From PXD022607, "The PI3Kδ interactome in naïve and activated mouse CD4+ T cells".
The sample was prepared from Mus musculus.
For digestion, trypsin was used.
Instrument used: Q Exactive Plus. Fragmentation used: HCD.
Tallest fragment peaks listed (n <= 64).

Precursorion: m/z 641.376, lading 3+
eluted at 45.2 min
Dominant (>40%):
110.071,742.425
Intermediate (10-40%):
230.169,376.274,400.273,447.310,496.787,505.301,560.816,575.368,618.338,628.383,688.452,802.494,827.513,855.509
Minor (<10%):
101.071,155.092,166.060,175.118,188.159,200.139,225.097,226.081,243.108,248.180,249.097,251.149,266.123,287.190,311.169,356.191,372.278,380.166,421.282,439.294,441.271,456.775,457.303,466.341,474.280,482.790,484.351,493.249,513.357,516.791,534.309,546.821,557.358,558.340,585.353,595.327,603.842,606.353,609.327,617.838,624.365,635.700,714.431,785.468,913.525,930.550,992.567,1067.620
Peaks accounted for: 376.274 is y1, 447.310 is y2, 575.368 is y3, 688.452 is y4, 802.494 is y5, 930.550 is y6, 534.309 is y7(2+), 287.190 is b1, 400.273 is b2, 513.357 is b3, 628.383 is b4, 742.425 is b5, 855.509 is b6, 992.567 is b7, 496.787 is b7(2+), 560.816 is b8(2+), 617.838 is b9(2+), 557.358 is y3-18, 558.340 is y3-17, 785.468 is y5-17, 913.525 is y6-17, 609.327 is b9-17(2+), 372.278 is a2, 714.431 is a5, 827.513 is a6, 635.700 is p-17(3+), 243.108 is int. QN, 251.149 is int. LH, 266.123 is int. HQ, 356.191 is int. QNI, 380.166 is int. HQN, 493.249 is int. NLHQ, 101.071 is Q immonium, 110.071 is H immonium, 230.169 is whole tag, 618.338 is b9(2+)+i
Suggested sequence: (tmt)-GLLDNLHQNIQAK(tmt) [confident, 99%]
Mods: a TMT 6/10/11-plex tag on the N-terminus and a TMT 6/10/11-plex tag on K13
Matched intensity: 83%
Protein's organism: Mus musculus
Precursor neutral mass: 1921.106 Da